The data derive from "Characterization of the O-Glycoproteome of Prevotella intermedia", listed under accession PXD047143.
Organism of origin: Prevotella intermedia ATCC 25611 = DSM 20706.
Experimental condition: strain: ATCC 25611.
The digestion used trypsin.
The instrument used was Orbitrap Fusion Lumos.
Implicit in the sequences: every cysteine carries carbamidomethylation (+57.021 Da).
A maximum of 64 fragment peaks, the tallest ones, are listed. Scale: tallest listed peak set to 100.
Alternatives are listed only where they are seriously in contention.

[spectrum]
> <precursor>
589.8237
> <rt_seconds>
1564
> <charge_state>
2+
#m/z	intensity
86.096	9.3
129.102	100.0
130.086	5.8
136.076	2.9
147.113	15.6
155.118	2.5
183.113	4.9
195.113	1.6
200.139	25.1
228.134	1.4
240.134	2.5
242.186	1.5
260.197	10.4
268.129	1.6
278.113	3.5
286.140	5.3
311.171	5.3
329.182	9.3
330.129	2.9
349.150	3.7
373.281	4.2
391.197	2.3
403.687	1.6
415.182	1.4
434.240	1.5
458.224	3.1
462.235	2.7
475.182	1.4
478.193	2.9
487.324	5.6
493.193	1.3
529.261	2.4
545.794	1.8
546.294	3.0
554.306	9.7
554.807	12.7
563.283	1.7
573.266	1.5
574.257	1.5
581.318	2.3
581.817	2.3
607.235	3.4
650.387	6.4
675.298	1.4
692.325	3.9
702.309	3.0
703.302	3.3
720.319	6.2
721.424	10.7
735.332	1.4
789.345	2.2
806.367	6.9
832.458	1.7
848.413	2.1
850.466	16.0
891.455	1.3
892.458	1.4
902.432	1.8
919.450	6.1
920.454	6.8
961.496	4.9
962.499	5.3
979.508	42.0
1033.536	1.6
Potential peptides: {"AKEEAYNIIK": "99%"}
PTMs: none
Precursor error: -1.2 ppm
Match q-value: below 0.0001
Species: Prevotella intermedia
Fragment annotation: imm L/I 86.096, y1-H2O 129.102, y1-NH3 130.086, imm Y 136.076, y1 147.113, b2-NH3 183.113, b2 200.139, NI internal 228.134, y2-H2O 242.186, y2 260.197, YN internal 278.113, b3-H2O 311.171, b3 329.182, EEA internal 330.129, AYN internal 349.150, y3 373.281, YNI internal 391.197, b7++ 403.687, b4 458.224, AYNI internal 462.235, EAYN internal 478.193, y4 487.324, EEAY internal 493.193, b5 529.261, y9-NH3++ 545.794, y9++ 554.306, y9++ isotope 554.807, y5 650.387, b6-NH3 675.298, b6 692.325, y6 721.424, b7-NH3 789.345, b7 806.367, y7-H2O 832.458, y7 850.466, a8 891.455, a8 isotope 892.458, b8-NH3 902.432, b8 919.450, b8 isotope 920.454, y8-H2O 961.496, y8-H2O isotope 962.499, y8 979.508